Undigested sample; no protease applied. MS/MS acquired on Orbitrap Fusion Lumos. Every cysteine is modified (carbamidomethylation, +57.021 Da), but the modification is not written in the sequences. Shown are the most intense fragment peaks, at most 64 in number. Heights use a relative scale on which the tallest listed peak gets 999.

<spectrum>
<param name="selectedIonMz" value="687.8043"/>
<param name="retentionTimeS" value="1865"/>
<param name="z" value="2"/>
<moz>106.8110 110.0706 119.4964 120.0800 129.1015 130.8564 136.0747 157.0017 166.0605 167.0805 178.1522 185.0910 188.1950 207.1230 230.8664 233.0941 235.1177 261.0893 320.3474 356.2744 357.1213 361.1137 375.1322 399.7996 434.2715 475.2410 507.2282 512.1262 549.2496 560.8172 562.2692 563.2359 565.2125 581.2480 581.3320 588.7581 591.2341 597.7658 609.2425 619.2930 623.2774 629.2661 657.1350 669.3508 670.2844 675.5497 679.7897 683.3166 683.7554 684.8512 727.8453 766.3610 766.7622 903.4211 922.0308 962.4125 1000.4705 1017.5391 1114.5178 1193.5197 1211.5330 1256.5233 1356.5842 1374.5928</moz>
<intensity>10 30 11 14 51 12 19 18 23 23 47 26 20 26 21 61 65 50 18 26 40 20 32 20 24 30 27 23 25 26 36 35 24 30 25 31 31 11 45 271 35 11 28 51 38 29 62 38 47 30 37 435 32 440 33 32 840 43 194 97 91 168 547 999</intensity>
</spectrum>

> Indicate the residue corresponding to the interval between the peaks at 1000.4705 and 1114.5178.
Observed difference: 114.0473. Matching residue: asparagine (N). Residue mass: 114.0429.

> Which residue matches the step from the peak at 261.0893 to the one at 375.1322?
gap=114.0429; residue=asparagine (N); residue mass=114.0429

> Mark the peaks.
  110.0706 immonium H
  120.0800 immonium F
  136.0747 immonium Y
  207.1230 internal-PH-28
  233.0941 a2
  235.1177 internal-PH
  261.0893 b2
  357.1213 b3-18
  375.1322 b3
  475.2410 y3
  549.2496 y9-17(2+)
  562.2692 y4
  581.2480 a5
  588.7581 b10-17(2+)
  591.2341 b5-18
  609.2425 b5
  619.2930 y5
  623.2774 y10(2+)
  766.3610 y6
  903.4211 y7
  1000.4705 y8
  1114.5178 y9
  1193.5197 b10
  1374.5928 prec

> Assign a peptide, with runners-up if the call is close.
EMNPHFGSHRY
Assignment confidence: 99%

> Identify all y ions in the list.
y3, y4, y5, y6, y7, y8, y9 and y10.